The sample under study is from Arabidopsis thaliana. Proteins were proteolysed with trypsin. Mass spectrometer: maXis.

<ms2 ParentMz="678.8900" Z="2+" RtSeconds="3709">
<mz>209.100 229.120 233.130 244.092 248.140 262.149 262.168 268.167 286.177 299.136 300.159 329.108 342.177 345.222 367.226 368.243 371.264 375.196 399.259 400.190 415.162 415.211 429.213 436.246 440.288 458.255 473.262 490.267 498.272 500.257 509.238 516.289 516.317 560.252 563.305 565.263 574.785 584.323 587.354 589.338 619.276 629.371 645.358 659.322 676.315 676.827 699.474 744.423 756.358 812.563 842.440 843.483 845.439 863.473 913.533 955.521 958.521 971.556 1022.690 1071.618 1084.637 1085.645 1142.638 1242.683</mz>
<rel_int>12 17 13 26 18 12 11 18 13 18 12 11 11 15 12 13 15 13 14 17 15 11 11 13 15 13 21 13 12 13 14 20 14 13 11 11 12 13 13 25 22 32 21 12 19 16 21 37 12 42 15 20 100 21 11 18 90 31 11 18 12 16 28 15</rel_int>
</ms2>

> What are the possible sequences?
ITALLEELEGLR, 0.99

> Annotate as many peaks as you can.
  268.167 b3-H2O+
  286.177 b3+
  300.159 int(LEG)
  345.222 y3+
  371.264 a4+
  399.259 b4+
  563.305 y10-NH3++
  587.354 y5+
  845.439 y7+
  958.521 y8+
  1071.618 y9+
  1142.638 y10+

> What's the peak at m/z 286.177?
m/z 286.177 represents b3+, namely the first 3 residues (ITA), charge 1+.